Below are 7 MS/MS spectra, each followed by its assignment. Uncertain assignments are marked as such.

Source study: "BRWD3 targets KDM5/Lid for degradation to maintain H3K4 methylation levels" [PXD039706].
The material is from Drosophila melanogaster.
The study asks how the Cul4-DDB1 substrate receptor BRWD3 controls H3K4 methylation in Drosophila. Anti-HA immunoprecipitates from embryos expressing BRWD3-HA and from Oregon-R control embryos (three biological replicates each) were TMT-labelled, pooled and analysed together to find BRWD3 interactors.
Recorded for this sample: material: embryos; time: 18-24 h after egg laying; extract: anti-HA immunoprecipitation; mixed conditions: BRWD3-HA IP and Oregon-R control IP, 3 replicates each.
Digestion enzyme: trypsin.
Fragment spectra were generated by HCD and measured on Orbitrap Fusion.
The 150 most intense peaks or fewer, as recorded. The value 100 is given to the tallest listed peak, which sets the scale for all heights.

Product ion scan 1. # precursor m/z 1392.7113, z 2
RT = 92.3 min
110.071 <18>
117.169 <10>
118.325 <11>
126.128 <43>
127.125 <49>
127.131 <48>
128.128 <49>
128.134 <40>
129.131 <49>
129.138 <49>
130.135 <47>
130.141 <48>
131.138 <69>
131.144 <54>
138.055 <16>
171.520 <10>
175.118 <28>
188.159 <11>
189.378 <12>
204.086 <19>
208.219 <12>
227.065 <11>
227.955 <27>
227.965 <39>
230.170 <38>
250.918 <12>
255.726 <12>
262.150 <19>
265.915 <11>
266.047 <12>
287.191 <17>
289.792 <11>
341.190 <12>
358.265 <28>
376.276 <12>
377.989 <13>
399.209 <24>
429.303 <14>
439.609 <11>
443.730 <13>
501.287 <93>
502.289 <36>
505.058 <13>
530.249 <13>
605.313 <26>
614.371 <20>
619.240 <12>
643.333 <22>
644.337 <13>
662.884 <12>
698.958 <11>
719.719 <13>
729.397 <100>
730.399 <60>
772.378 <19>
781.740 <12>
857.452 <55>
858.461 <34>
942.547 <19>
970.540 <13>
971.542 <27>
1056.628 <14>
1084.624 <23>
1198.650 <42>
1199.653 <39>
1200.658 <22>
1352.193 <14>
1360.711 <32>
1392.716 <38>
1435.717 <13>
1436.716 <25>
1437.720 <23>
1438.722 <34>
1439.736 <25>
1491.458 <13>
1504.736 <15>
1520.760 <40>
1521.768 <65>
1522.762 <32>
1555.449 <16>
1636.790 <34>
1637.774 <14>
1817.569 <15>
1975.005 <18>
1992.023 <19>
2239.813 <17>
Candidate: (+229.16)-GVDLDQLLDM(+15.99)PNNQLVELMHSR with an M+2 precursor
Assignment confidence: 85%
Other candidates: (+229.16)-GVDLDQLLDMP(+15.99)NNQLVELMHSR with an M+2 precursor (prob. 10%)
Calculated mass: 2781.3992 Da
Backbone bonds with an ion: 13 of 21
Protein: 40S ribosomal protein S15 (RpS15, Q7JZW2)
Position in protein: 22-43
Protein's organism: Drosophila melanogaster
Observed mass: 2783.408 Da (M+2 peak)
Assigned peaks, assuming the first: 110.071: immonium H; 126.128: reporter ion; 127.125: reporter ion; 127.131: reporter ion; 128.128: reporter ion; 128.134: reporter ion; 129.131: reporter ion; 129.138: reporter ion; 130.135: reporter ion; 130.141: reporter ion; 131.138: reporter ion; 131.144: reporter ion; 175.118: y1; 230.170: whole tag; 262.150: y2; 287.191: b1; 358.265: a2; 399.209: y3; 501.287: b3; 502.289: b3 M+1; 530.249: y4; 614.371: b4; 643.333: y5; 644.337: y5 M+1; 729.397: b5; 730.399: b5 M+1; 772.378: y6; 857.452: b6; 858.461: b6 M+1; 942.547: a7; 970.540: b7; 971.542: b7 M+1; 1198.650: b9; 1199.653: b9 M+1; 1200.658: b9 M+2; 1520.760: y13-CH4SO; 1521.768: y13-CH4SO M+1; 1522.762: y13-CH4SO M+2

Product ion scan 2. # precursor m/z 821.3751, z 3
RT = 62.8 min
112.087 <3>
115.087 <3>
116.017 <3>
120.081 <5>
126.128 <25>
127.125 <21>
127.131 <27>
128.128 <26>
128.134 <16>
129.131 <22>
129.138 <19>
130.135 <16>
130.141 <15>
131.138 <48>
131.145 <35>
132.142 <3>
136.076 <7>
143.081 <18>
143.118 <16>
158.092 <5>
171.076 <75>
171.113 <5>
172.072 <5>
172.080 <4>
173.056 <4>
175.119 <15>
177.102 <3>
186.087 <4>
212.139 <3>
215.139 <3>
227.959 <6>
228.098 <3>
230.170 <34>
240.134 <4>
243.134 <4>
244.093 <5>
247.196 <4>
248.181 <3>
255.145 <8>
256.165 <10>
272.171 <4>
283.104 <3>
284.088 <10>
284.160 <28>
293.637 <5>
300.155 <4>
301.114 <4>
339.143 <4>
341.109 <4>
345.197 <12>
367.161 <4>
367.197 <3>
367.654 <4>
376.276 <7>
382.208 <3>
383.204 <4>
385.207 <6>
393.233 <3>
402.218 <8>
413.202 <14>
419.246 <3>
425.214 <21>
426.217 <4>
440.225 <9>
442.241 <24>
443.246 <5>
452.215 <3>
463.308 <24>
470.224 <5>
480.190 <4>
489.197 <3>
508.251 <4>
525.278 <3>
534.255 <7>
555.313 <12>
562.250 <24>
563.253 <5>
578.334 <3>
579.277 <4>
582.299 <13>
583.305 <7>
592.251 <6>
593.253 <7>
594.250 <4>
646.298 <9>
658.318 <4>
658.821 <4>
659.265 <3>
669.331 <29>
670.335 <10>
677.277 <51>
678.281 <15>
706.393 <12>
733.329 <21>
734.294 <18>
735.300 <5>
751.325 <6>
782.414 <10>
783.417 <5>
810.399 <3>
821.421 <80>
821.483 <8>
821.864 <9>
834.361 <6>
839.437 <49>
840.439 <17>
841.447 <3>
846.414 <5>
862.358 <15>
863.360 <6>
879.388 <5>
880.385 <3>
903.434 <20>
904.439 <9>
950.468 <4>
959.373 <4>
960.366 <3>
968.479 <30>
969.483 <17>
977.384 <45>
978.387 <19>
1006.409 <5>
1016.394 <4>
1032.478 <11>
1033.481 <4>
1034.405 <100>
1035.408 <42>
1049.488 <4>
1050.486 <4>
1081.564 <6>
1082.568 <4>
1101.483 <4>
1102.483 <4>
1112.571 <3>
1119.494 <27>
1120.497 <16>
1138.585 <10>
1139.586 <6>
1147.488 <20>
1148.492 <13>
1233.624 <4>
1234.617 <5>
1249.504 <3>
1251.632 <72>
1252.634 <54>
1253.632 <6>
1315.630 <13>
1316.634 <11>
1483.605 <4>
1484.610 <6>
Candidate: (+229.16)-DGC(+57.02)DGQDGIP(+15.99)GLEGLSGM(+15.99)P(+15.99)GPR
Assignment confidence: 70%
Other candidates: none of these (prob. 30%)
Observed mass: 2461.103 Da
Assigned peaks: 112.087: immonium R-NH3; 126.128: reporter ion; 127.125: reporter ion; 127.131: reporter ion; 128.128: reporter ion; 128.134: reporter ion; 129.131: reporter ion; 129.138: reporter ion; 130.135: reporter ion; 130.141: reporter ion; 131.138: reporter ion; 131.145: reporter ion; 132.142: reporter ion M+1; 158.092: y1-NH3; 175.119: y1; 230.170: whole tag; 255.145: y2-NH3; 272.171: y2; 284.160: int. GIP(+15.99); 300.155: int. GLE; 301.114: int. DGQ; 345.197: b1; 402.218: b2; 413.202: int. P(+15.99)GLE; 425.214: y4-NH3; 426.217: y4-NH3 M+1; 442.241: y4; 443.246: y4 M+1; 470.224: int. P(+15.99)GLEG; 525.278: y5-CH4SO; 534.255: a3; 562.250: b3; 563.253: b3 M+1; 582.299: y6-CH4SO; 583.305: int. P(+15.99)GLEGL; 646.298: y6; 658.318: y13++; 658.821: y13++ M+1; 659.265: b4-H2O; 669.331: y7-CH4SO; 670.335: y7-CH4SO M+1; 677.277: b4; 678.281: b4 M+1; 733.329: y7; 734.294: b5; 735.300: b5 M+1; 782.414: y8-CH4SO; 783.417: y8-CH4SO M+1; 834.361: a6; 839.437: y9-CH4SO; 840.439: y9-CH4SO M+1; 841.447: y9-CH4SO M+2; 846.414: y8; 862.358: b6; 863.360: b6 M+1; 903.434: y9; 904.439: y9 M+1; 959.373: b7-H2O; 968.479: y10-CH4SO; 969.483: y10-CH4SO M+1; 977.384: b7; 978.387: b7 M+1; 1006.409: a8; 1016.394: b8-H2O; 1032.478: y10; 1033.481: y10 M+1; 1034.405: b8; 1035.408: b8 M+1; 1081.564: y11-CH4SO; 1082.568: y11-CH4SO M+1; 1119.494: a9; 1120.497: a9 M+1; 1138.585: y12-CH4SO; 1139.586: y12-CH4SO M+1; 1147.488: b9; 1148.492: b9 M+1; 1251.632: y13-CH4SO; 1252.634: y13-CH4SO M+1; 1253.632: y13-CH4SO M+2; 1315.630: y13; 1316.634: y13 M+1

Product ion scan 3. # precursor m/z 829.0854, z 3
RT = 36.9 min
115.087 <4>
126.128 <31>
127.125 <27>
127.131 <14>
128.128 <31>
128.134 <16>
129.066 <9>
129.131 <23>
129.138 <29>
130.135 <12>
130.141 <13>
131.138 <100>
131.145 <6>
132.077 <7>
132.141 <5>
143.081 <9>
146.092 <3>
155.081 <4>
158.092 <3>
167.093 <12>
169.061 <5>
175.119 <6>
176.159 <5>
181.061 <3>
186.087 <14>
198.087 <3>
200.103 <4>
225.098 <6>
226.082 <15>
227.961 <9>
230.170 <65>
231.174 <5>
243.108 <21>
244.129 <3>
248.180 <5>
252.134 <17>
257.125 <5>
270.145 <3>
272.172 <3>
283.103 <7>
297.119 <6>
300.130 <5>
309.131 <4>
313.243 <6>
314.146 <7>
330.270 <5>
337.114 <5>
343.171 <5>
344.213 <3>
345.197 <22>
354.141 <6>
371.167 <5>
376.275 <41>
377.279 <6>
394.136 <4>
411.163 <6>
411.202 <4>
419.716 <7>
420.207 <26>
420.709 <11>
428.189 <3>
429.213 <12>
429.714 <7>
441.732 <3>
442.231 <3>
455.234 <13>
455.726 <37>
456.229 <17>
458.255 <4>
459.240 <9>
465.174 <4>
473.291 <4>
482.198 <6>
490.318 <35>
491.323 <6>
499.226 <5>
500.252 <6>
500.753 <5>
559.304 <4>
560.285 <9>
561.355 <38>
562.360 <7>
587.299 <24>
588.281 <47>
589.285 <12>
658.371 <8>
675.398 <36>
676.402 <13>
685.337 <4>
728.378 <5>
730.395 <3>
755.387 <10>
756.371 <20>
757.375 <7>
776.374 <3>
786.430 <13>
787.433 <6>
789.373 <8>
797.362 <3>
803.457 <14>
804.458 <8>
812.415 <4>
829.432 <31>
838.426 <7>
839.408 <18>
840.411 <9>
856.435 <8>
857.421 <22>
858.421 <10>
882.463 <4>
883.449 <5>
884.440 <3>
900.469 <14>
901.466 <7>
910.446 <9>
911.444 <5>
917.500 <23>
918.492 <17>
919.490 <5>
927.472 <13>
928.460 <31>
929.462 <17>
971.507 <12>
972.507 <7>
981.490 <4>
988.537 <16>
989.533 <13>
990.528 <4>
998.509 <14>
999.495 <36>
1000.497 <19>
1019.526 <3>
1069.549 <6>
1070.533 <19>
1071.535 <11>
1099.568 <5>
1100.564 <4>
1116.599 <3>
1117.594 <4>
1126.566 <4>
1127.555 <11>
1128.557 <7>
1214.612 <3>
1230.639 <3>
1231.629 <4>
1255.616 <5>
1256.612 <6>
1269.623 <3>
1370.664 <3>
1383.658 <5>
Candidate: (+229.16)-N(+0.98)NEPATAAAGQNQANQNANK(+229.16)
Assignment confidence: 95%
Calculated mass: 2484.2359 Da
Precursor error: -0.6 ppm
Backbone bonds with an ion: 19 of 19
Observed mass: 2484.234 Da
Assigned peaks: 115.087: int. AA-CO; 126.128: reporter ion; 127.125: reporter ion; 127.131: reporter ion; 128.128: reporter ion; 128.134: reporter ion; 129.066: int. AG; 129.131: reporter ion; 129.138: reporter ion; 130.135: reporter ion; 130.141: reporter ion; 131.138: reporter ion; 131.145: reporter ion; 132.141: reporter ion M+1; 143.081: int. AA; 158.092: int. GQ-CO; 186.087: int. GQ; 200.103: int. QA; 230.170: whole tag; 231.174: whole tag M+1; 243.108: int. QN; 244.129: int. ATA; 252.134: int. PAT-H2O; 257.125: int. AGQ; 270.145: int. PAT; 300.130: int. GQN; 314.146: int. NQA; 345.197: b1; 371.167: int. QNQ; 376.275: y1; 377.279: y1 M+1; 428.189: int. GQNQ; 459.240: b2; 473.291: y2-NH3; 490.318: y2; 491.323: y2 M+1; 560.285: a3; 561.355: y3; 562.360: y3 M+1; 588.281: b3; 589.285: b3 M+1; 658.371: y4-NH3; 675.398: y4; 676.402: y4 M+1; 685.337: b4; 728.378: a5; 756.371: b5; 757.375: b5 M+1; 786.430: y5-NH3; 787.433: y5-NH3 M+1; 803.457: y5; 804.458: y5 M+1; 839.408: b6-H2O; 840.411: b6-H2O M+1; 856.435: y15-H2O++; 857.421: b6; 858.421: b6 M+1; 900.469: y6-NH3; 901.466: y6-NH3 M+1; 910.446: b7-H2O; 911.444: b7-H2O M+1; 917.500: y6; 928.460: b7; 929.462: b7 M+1; 971.507: y7-NH3; 972.507: y7-NH3 M+1; 981.490: b8-H2O; 988.537: y7; 989.533: y7 M+1; 990.528: y7 M+2; 999.495: b8; 1000.497: b8 M+1; 1070.533: b9; 1071.535: b9 M+1; 1099.568: y8-NH3; 1100.564: y8-NH3 M+1; 1116.599: y8; 1117.594: y8 M+1; 1127.555: b10; 1128.557: b10 M+1; 1230.639: y9; 1255.616: b11; 1256.612: b11 M+1

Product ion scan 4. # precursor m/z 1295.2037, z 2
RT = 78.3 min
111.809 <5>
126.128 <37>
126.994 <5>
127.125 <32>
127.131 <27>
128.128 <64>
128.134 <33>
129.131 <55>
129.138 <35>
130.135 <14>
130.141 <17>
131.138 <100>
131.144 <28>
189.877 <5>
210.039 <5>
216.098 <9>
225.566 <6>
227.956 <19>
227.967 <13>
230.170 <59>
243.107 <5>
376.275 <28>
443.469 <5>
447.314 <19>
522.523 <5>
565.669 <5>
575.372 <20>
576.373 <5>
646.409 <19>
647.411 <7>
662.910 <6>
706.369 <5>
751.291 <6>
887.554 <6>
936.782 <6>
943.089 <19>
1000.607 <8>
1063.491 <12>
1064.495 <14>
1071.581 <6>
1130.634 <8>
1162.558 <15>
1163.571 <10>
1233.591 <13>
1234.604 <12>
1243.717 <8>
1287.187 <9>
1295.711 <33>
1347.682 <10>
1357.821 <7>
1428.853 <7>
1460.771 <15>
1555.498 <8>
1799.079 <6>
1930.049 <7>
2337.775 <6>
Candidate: TNMEDDK(+229.16)VALLENQLAQAK(+229.16)
Assignment confidence: 99%
Calculated mass: 2588.3885 Da
Precursor error: +1.7 ppm
Backbone bonds with an ion: 11 of 18
Observed mass: 2588.393 Da
Assigned peaks: 126.128: reporter ion; 127.125: reporter ion; 127.131: reporter ion; 128.128: reporter ion; 128.134: reporter ion; 129.131: reporter ion; 129.138: reporter ion; 130.135: reporter ion; 130.141: reporter ion; 131.138: reporter ion; 131.144: reporter ion; 216.098: b2; 230.170: whole tag; 376.275: y1; 447.314: y2; 575.372: y3; 576.373: y3 M+1; 646.409: y4; 647.411: y4 M+1; 887.554: y6; 1063.491: b7; 1064.495: b7 M+1; 1130.634: y8; 1162.558: b8; 1163.571: b8 M+1; 1233.591: b9; 1234.604: b9 M+1; 1243.717: y9

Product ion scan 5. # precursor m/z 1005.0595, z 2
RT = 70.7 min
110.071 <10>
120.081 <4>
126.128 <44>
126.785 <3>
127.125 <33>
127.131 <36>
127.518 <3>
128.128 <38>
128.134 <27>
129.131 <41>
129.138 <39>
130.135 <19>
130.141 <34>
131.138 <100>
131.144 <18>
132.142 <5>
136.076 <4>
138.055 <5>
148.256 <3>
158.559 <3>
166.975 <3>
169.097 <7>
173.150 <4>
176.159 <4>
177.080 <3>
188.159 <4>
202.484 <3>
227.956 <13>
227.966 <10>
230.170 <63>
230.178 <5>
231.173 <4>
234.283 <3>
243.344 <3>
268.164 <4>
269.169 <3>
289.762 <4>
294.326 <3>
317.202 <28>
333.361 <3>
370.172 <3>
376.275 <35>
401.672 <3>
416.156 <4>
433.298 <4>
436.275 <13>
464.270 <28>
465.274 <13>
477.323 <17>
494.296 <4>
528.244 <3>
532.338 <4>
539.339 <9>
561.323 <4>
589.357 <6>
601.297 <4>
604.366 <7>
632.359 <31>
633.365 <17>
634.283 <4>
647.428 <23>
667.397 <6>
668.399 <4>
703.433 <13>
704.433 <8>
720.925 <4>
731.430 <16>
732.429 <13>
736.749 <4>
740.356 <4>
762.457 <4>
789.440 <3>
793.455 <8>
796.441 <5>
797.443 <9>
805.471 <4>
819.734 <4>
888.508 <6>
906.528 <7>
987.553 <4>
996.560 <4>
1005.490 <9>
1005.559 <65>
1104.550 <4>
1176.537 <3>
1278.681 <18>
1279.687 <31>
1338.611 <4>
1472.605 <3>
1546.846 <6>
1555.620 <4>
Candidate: (+229.16)-SFPAVPANSLQ(+0.98)QYK(+229.16)
Assignment confidence: 95%
Calculated mass: 2008.1035 Da
Precursor error: +0.5 ppm
Backbone bonds with an ion: 10 of 13
Protein: Vitellogenin-1 (Yp1, P02843)
Position in protein: 364-377
Protein's organism: Drosophila melanogaster
Observed mass: 2008.104 Da
Assigned peaks: 120.081: immonium F; 126.128: reporter ion; 127.125: reporter ion; 127.131: reporter ion; 128.128: reporter ion; 128.134: reporter ion; 129.131: reporter ion; 129.138: reporter ion; 130.135: reporter ion; 130.141: reporter ion; 131.138: reporter ion; 131.144: reporter ion; 132.142: reporter ion M+1; 136.076: immonium Y; 230.170: whole tag; 231.173: whole tag M+1; 268.164: int. PAV; 317.202: b1; 370.172: int. PANS; 376.275: y1; 436.275: a2; 464.270: b2; 465.274: b2 M+1; 539.339: y2; 561.323: b3; 604.366: a4; 632.359: b4; 633.365: b4 M+1; 667.397: y3; 668.399: y3 M+1; 703.433: a5; 704.433: a5 M+1; 731.430: b5; 732.429: b5 M+1; 796.441: y4; 996.560: y6; 1278.681: y9

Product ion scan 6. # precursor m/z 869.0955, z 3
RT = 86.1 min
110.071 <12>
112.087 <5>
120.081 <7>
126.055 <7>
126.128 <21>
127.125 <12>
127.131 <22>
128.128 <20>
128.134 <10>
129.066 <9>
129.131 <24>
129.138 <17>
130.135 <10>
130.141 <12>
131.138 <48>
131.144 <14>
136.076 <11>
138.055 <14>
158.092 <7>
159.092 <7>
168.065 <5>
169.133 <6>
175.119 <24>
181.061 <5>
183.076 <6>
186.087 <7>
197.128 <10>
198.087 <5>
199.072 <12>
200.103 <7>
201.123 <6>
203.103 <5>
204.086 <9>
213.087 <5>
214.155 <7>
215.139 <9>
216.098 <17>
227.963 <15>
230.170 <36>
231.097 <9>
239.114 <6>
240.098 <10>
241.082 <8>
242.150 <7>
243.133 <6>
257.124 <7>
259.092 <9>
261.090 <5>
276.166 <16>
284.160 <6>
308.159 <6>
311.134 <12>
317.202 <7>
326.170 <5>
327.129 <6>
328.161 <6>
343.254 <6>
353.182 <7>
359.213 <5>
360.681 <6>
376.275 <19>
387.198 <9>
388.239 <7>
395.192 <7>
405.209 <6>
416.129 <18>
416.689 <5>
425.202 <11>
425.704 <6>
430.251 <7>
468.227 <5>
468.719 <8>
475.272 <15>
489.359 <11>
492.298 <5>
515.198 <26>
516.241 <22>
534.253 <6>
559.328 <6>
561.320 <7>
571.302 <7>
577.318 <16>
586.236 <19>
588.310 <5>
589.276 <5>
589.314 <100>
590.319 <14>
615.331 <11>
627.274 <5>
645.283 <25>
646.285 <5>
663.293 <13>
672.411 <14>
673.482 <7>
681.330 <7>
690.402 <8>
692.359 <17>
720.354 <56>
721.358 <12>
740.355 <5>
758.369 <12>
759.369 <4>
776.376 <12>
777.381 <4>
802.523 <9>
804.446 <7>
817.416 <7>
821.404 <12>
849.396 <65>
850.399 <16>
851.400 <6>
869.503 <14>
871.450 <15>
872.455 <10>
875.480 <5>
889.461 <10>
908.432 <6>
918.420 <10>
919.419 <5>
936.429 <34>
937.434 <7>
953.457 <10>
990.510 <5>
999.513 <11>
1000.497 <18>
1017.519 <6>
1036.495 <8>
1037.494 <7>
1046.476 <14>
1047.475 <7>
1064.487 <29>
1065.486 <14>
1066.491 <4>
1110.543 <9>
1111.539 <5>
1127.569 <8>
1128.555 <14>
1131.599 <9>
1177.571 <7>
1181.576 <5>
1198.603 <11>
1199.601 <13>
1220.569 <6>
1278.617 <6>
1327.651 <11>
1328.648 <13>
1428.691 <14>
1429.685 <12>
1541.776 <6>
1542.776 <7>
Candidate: no confident match
Observed mass: 2604.265 Da

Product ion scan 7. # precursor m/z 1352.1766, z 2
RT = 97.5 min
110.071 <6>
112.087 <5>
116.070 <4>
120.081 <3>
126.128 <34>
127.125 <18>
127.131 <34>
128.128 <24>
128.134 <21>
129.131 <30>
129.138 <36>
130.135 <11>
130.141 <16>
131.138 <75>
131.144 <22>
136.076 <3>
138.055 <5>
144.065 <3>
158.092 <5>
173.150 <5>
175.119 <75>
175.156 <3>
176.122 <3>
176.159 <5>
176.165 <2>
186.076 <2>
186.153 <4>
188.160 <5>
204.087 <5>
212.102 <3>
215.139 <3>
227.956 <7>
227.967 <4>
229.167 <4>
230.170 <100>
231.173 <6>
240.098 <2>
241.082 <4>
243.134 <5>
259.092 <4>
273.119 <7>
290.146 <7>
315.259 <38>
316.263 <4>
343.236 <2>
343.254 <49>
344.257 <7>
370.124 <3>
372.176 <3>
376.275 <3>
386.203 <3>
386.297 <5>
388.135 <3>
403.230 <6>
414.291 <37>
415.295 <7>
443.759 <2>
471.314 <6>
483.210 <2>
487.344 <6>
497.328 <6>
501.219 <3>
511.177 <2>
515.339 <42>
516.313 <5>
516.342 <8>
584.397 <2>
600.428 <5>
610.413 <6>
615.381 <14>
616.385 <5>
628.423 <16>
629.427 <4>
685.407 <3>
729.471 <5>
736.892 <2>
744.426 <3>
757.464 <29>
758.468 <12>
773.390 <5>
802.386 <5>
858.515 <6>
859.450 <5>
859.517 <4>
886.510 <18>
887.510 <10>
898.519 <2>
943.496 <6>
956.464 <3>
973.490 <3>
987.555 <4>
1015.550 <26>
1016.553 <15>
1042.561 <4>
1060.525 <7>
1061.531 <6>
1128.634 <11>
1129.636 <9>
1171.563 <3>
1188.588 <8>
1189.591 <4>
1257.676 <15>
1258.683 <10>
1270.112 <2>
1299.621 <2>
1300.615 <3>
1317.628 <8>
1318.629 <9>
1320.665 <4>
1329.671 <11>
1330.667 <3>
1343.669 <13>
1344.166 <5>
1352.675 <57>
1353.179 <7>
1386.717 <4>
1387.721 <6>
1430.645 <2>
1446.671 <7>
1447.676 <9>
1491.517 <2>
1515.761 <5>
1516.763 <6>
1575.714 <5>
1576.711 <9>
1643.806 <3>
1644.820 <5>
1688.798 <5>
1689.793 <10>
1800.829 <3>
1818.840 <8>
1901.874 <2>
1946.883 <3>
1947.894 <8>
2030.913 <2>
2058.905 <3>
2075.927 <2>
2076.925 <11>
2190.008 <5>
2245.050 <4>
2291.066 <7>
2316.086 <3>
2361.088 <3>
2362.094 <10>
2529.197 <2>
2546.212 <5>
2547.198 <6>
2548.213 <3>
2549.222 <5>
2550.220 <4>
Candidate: (+229.16)-IATLEEELEEEQSNS(+27.99)EVLLDR
Assignment confidence: 90%
Calculated mass: 2702.3337 Da
Precursor error: +1.8 ppm
Backbone bonds with an ion: 20 of 20
Observed mass: 2702.339 Da
Assigned peaks: 112.087: immonium R-NH3; 126.128: reporter ion; 127.125: reporter ion; 127.131: reporter ion; 128.128: reporter ion; 128.134: reporter ion; 129.131: reporter ion; 129.138: reporter ion; 130.135: reporter ion; 130.141: reporter ion; 131.138: reporter ion; 131.144: reporter ion; 158.092: y1-NH3; 175.119: y1; 176.122: y1 M+1; 215.139: int. TL; 230.170: whole tag; 231.173: whole tag M+1; 241.082: int. EE-H2O; 243.134: int. LE; 259.092: int. EE; 273.119: y2-NH3; 290.146: y2; 315.259: a1; 316.263: a1 M+1; 343.254: b1; 344.257: b1 M+1; 370.124: int. EEE-H2O; 372.176: int. LEE; 386.203: y3-NH3; 386.297: a2; 388.135: int. EEE; 403.230: y3; 414.291: b2; 415.295: b2 M+1; 487.344: a3; 497.328: b3-H2O; 501.219: int. LEEE; 515.339: b3; 516.313: y4; 516.342: b3 M+1; 600.428: a4; 610.413: b4-H2O; 615.381: y5; 616.385: y5 M+1; 628.423: b4; 629.427: b4 M+1; 729.471: a5; 744.426: y6; 757.464: b5; 758.468: b5 M+1; 858.515: a6; 859.450: y7; 859.517: a6 M+1; 886.510: b6; 887.510: b6 M+1; 956.464: y8-NH3; 973.490: y8; 987.555: a7; 1015.550: b7; 1016.553: b7 M+1; 1060.525: y9; 1061.531: y9 M+1; 1128.634: b8; 1129.636: b8 M+1; 1171.563: y10-NH3; 1188.588: y10; 1189.591: y10 M+1; 1257.676: b9; 1258.683: b9 M+1; 1299.621: y11-H2O; 1300.615: y11-H2O M+1; 1317.628: y11; 1318.629: y11 M+1; 1343.669: p-NH3++; 1344.166: p-NH3++ M+1; 1386.717: b10; 1387.721: b10 M+1; 1446.671: y12; 1447.676: y12 M+1; 1515.761: b11; 1516.763: b11 M+1; 1575.714: y13; 1576.711: y13 M+1; 1643.806: b12; 1644.820: b12 M+1; 1688.798: y14; 1689.793: y14 M+1; 1946.883: y16; 2058.905: y17-NH3; 2075.927: y17; 2361.088: y20